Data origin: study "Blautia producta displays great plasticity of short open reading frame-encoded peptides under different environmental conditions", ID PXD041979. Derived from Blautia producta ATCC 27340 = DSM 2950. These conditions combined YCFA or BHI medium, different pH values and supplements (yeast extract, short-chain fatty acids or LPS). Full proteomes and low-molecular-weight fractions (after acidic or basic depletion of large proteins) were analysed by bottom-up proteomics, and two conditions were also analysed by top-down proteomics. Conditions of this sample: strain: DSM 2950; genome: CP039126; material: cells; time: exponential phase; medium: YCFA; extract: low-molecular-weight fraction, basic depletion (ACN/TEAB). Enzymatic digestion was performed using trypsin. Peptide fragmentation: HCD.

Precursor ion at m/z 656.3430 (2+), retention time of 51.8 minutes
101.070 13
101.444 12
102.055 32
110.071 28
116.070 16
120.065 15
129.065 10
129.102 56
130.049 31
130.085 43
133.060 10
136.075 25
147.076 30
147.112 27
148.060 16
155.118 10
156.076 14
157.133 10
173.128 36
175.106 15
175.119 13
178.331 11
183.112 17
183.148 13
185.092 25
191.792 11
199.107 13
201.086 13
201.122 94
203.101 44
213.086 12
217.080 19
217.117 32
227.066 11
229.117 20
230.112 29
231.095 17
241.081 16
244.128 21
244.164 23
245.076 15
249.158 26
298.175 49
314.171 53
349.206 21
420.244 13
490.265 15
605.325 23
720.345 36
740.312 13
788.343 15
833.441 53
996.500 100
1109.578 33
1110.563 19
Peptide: TTIYLDNAATTK
Probability: 99%
Formula: C57H94N14O21
Precursor error: -0.3 ppm
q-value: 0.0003
From protein: Cysteine desulfurase IscS (nifS, A0ABX6JJM9)
Protein's organism: Blautia producta
Observed mass: 1310.671 Da
Assignments: y(1)-18 129.102; y(1)-17 130.085; imm(Y) 136.075; y(1) 147.112; a(2) 175.106; b(2)-18 185.092; b(2) 203.101; int AAT 244.128; b(3)-18 298.175; y(3) 349.206; y(4) 420.244; y(6) 605.325; y(7) 720.345; y(8) 833.441; y(9) 996.500; y(10) 1109.578